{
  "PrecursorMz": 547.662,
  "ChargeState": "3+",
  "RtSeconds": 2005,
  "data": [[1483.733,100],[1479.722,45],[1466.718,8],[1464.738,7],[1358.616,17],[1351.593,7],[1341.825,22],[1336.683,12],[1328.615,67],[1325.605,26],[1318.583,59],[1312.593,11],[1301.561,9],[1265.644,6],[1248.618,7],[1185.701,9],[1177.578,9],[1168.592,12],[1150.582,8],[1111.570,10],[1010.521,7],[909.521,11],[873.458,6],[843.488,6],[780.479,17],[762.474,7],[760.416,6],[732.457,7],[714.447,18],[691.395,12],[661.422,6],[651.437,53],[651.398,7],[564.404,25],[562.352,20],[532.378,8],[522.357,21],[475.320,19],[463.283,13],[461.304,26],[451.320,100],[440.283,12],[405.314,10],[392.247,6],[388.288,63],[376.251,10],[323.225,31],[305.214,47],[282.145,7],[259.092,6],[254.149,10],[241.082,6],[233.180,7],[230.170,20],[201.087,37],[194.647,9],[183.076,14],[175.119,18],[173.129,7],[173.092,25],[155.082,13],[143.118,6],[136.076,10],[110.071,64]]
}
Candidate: EAVK(tmtpro)EESIK(tmtpro)
Probability: 0.99
Modified residues: a TMTpro tag on K4 and a TMTpro tag on K9
Calculated monoisotopic mass: 1639.9642 Da
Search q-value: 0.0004
Source protein: Dynamin-like GTPase OPA1, mitochondrial (Opa1, Q2TA68)
Observed mass: 1639.964 Da
Fragment ions:
  173.09 a2
  183.08 b2-H2O
  201.09 b2
  282.15 b3-H2O
  305.21 cleaved tag
  451.32 y1
  564.40 y2
  651.44 y3
  661.42 int(VK(tmtpro)E)
  691.40 int(K(tmtpro)EE)
  714.45 b4-H2O
  732.46 b4
  762.47 y4-H2O
  780.48 y4
  843.49 b5-H2O
  909.52 y5
  1341.83 y6

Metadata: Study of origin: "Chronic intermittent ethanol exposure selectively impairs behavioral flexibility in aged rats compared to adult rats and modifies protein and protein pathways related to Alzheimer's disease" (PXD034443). Organism of origin: Rattus norvegicus. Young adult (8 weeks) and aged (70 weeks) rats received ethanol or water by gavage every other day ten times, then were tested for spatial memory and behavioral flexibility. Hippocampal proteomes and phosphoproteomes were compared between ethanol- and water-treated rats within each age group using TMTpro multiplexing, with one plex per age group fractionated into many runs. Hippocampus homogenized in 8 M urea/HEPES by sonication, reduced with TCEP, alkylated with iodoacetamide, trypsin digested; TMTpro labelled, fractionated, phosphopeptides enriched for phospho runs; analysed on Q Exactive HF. Proteolysis was carried out with trypsin. MS/MS acquired on Q Exactive HF.